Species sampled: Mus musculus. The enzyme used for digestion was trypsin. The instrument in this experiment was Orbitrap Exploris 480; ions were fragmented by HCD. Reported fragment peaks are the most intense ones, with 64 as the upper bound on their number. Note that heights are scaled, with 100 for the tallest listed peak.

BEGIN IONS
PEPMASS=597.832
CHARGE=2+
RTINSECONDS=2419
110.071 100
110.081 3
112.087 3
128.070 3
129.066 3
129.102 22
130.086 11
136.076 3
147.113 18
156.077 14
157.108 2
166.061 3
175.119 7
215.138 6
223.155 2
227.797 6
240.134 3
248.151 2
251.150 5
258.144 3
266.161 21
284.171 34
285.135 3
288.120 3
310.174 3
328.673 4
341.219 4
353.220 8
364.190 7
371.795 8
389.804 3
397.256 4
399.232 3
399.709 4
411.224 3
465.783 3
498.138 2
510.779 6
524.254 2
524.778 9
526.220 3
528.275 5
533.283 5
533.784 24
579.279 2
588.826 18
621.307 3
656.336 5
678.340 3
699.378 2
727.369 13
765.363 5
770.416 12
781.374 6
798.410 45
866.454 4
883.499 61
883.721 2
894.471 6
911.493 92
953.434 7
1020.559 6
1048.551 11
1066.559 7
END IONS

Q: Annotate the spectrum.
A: 147.113 y1 +K; 284.171 y2 +H; 397.256 y3 +L; 399.232 b3 +RLE; 528.275 b4 +E; 656.336 b5 +Q; 328.673 b5^2+; 727.369 b6 +A; 364.190 b6^2+; 798.410 b7 +A; 399.709 b7^2+; 911.493 b8 +L; 1048.551 b9 +H; 524.778 b9^2+; 129.102 y1-H2O; 130.086 y1-NH3; 266.161 y2-H2O; 510.779 y9-H2O^2+; 894.471 b8-NH3; 699.378 a6; 770.416 a7; 883.499 a8; 1020.559 a9; 588.826 parent-H2O^2+; 223.155 internal LH-CO; 251.150 internal LH; 110.071 imm H; 112.087 imm R-NH3

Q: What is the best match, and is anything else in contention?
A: RLEEQAALHK (prob. 99%)

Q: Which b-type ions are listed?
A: b3, b4, b5, b6, b7, b8 and b9.